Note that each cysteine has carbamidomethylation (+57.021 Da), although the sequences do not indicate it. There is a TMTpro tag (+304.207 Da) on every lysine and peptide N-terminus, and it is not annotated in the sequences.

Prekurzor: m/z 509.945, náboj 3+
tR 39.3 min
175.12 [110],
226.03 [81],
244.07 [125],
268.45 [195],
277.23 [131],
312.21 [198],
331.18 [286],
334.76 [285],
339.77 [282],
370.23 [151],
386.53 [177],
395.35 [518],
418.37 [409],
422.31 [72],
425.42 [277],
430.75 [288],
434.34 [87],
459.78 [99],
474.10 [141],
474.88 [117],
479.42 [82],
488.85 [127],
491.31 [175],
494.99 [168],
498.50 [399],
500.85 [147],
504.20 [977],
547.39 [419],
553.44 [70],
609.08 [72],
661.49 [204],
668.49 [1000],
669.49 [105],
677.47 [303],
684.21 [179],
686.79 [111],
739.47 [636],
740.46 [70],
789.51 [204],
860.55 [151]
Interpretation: LENQADQIHR
How sure: high, 99%
Competing matches: nothing close
Modified residues: only the fixed ones | Formula: C58[13C]7H107N19[15N]2O21 | Theoretical neutral mass: 1526.8126 Da | Backbone bonds with an ion: 9 of 9 | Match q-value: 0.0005 | Residues whose order the peaks leave open: none
Fragment ions:
m/z 175.12: y1
m/z 312.21: y2
m/z 425.42: y3
m/z 553.44: y4
m/z 277.23: y4++
m/z 668.49: y5
m/z 334.76: y5++
m/z 739.47: y6
m/z 370.23: y6++
m/z 434.34: y7++
m/z 491.31: y8++
m/z 418.37: b1
m/z 547.39: b2
m/z 661.49: b3
m/z 789.51: b4
m/z 395.35: b4++
m/z 860.55: b5
m/z 430.75: b5++
m/z 609.08: b8++
m/z 677.47: b9++
m/z 479.42: b6-H2O++
m/z 504.20: precursor-H2O+++
m/z 669.49: y5 isotope
m/z 740.46: y6 isotope

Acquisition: Sample source (organism): Streptomyces venezuelae. Mycelium from 5-day agar colonies lysed (SDS, French press, boiling), methanol/chloroform precipitated, trypsin digested, TMT16plex (12 channels) labelled, pooled, high-pH reversed-phase fractionated, analysed on Orbitrap Eclipse with RTS. Recorded for this sample: strain: NRRL B-65442; material: mycelium from agar colonies; time: 5 days; mixed channels: wild type and mtrA deletion, each on MYM agar and R2YE agar; genome: NZ_CP018074.1. Digested with trypsin. MS2 spectra: CID, acquired on Orbitrap Eclipse. The fragment scans are low resolution (about ±0.5 m/z).